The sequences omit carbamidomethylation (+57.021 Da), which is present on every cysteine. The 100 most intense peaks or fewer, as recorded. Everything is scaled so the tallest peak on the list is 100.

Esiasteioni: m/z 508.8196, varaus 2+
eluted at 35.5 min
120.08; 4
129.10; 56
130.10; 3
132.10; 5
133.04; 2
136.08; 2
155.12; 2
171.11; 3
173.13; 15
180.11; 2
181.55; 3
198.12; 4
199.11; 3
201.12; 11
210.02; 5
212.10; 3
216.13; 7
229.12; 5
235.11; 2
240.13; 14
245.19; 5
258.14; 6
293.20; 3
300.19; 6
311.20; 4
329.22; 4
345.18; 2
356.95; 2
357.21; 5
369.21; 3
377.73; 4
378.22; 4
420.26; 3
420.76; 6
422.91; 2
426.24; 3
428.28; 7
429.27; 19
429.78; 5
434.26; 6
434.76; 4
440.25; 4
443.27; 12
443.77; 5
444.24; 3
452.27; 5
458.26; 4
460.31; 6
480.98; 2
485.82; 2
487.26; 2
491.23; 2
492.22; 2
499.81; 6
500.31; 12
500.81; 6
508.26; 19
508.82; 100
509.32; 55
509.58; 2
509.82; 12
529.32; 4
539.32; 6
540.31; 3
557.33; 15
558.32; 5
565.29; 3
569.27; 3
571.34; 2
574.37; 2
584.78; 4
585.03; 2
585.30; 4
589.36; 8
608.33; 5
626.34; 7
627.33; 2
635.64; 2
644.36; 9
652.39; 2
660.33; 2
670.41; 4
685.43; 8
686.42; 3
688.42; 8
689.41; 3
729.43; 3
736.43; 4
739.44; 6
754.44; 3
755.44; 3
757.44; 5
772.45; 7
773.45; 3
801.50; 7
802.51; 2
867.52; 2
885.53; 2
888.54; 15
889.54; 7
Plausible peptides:
1. KSIVEKSIL (99%)
PTMs: none
Calculated monoisotopic mass: 1015.6277 Da
Source protein: Extracellular glycoprotein lacritin (LACRT, Q9GZZ8)
Residues: 85-93
Taxon: Homo sapiens
Precursor neutral mass: 1015.625 Da
Stretches of unproven order: none
Peaks accounted for:
132.10 y1 +L
245.19 y2 +I
460.31 y4 +KS
589.36 y5 +E
688.42 y6 +V
801.50 y7 +I
888.54 y8 +S
216.13 b2 +KS
329.22 b3 +I
428.28 b4 +V
557.33 b5 +E
685.43 b6 +K
772.45 b7 +S
885.53 b8 +I
443.27 b8(2+)
571.34 y5-H2O
670.41 y6-H2O
198.12 b2-H2O
199.11 b2-NH3
311.20 b3-H2O
539.32 b5-H2O
540.31 b5-NH3
754.44 b7-H2O
377.73 b7-H2O(2+)
378.22 b7-NH3(2+)
867.52 b8-H2O
434.26 b8-H2O(2+)
499.81 precursor-H2O(2+)
500.31 precursor-NH3(2+)
508.82 precursor(2+)
300.19 int SIV
345.18 int EKS
444.24 int VEKS
458.26 int EKSI
434.76 b8-H2O(2+) M+1
443.77 b8(2+) M+1
500.81 precursor-NH3(2+) M+1
773.45 b7 M+1
802.51 y7 M+1
889.54 y8 M+1

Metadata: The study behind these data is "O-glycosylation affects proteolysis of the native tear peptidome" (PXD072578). This one is from Homo sapiens. The sample: material: tear fluid; extract: endogenous peptides (10 kDa filtrate). The peptides were analyzed without enzymatic digestion. Peptides were fragmented with HCD and the spectra were recorded on Orbitrap Eclipse.